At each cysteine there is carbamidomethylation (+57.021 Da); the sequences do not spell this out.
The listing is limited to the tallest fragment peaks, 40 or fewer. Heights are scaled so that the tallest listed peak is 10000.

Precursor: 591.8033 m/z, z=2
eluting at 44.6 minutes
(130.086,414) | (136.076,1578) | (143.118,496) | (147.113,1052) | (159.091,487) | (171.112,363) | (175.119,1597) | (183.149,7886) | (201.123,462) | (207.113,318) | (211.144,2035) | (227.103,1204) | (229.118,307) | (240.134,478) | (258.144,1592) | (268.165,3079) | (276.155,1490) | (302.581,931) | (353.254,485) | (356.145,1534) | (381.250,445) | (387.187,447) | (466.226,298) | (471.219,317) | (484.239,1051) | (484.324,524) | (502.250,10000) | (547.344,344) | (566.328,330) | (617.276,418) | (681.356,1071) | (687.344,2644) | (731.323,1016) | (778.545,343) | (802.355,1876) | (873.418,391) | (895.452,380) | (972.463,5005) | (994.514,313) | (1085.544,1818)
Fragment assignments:
y1	147.113
y2	276.155
y4	502.250
y5	617.276
y6	731.323
y7	802.355
y9	972.463
y10	1085.544
b2	211.144
b3	268.165
b4	381.250
b6	566.328
b7	681.356
y1-17	130.086
y2-18	258.144
y3-18	387.187
y4-18	484.239
a2	183.149
a4	353.254
internal LG-28	143.118
internal LG	171.112
internal PE	227.103
internal PEE	356.145
Candidates, best first:
1. PLGLANDPEEK, very high
Mods: none; Elemental formula: C51H83N13O19; Taxon: Cajanus cajan; Specificity: one end was not made by the enzyme

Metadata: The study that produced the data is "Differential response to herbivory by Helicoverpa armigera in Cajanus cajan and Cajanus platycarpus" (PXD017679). Species sampled: Cajanus cajan. Sample details: material: leaf. The enzyme used for digestion was trypsin. Instrument used: Q Exactive HF.